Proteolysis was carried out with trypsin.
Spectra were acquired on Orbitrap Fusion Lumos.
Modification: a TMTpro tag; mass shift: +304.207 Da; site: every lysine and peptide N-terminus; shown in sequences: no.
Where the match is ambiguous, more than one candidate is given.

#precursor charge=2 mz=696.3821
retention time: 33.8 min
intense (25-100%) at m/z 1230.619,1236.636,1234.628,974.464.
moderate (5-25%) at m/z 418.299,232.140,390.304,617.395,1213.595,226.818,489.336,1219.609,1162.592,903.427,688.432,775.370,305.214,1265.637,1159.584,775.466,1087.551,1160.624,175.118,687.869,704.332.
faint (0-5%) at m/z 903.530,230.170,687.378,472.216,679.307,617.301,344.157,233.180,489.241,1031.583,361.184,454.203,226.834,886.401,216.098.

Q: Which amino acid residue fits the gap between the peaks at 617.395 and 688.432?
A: With a residue mass of 71.037, alanine (A) matches the gap of 71.037.

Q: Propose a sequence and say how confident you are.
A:
- IAQASQQEGR: 99%

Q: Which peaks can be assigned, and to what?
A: y1 175.12, y2 232.14, y3 361.18, y4 489.24, y5 617.30, y6 704.33, y7 775.37, y8 903.43, y9 974.46, b1 418.30, b2 489.34, b3 617.40, b4 688.43, b5 775.47, b6 903.53, b7 1031.58, b8 1160.62, y3-NH3 344.16, y4-NH3 472.22, y8-NH3 886.40, a1 390.30, p-H2O++ 687.38, p-NH3++ 687.87, tag ion 305.21

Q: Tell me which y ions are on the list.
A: y1, y2, y3, y4, y5, y6, y7, y8 and y9.